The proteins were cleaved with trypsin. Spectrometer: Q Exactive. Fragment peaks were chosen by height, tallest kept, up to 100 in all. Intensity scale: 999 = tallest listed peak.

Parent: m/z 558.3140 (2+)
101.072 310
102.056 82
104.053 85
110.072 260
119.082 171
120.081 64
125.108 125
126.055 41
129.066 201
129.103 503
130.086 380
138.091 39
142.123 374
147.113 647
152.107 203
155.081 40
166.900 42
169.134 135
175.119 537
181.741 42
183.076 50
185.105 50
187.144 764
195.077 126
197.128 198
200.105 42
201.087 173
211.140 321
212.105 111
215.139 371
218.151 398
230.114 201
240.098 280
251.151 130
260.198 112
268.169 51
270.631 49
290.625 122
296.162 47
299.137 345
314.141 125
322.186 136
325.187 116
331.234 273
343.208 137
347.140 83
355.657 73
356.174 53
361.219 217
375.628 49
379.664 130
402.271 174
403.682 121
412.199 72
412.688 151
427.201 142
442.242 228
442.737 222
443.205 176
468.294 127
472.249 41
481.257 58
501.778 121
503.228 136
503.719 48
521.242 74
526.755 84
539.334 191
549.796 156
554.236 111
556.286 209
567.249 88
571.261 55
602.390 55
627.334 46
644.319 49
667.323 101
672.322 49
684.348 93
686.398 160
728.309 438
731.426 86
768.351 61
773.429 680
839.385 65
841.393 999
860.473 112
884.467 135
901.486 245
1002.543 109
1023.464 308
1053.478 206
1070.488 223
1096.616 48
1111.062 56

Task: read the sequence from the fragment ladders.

For the precursor at m/z 558.3140 in charge state 2+, the neutral mass is 1114.613 Da.

The y-ion series, read from the C-terminus, with a start of 19.018 (water plus a proton):
y1 147.113: +128.095 = K
y2 218.151: +71.038 = A
y3 331.234: +113.083 = L/I
y4 468.294: +137.060 = H
y5 539.334: +71.040 = A
y6 686.398: +147.064 = F
y7 773.429: +87.031 = S
y8 901.486: +128.057 = Q
y9 1002.543: +101.057 = T
From the end of the y ladder to the whole peptide (MH+): 113.08 = L/I

The peptide assignment is LTQSFAHIAK, for which the calculated mass is 1114.613 Da. The ladders do not distinguish L from I.

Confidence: 0.99
Fragment annotation:
101.072 → immonium Q
110.072 → immonium H
120.081 → immonium F
129.103 → y_1-H2O
130.086 → y_1-NH3
147.113 → y_1
187.144 → a_2
197.128 → b_2-H2O
215.139 → b_2
218.151 → y_2
322.186 → int AHI
325.187 → b_3-H2O
331.234 → y_3
356.174 → int FAH
442.242 → y_8-H2O^2
442.737 → y_8-NH3^2
443.205 → int SFAH
468.294 → y_4
501.778 → y_9^2
539.334 → y_5
549.796 → parent-NH3^2
686.398 → y_6
773.429 → y_7
884.467 → y_8-NH3
901.486 → y_8
1002.543 → y_9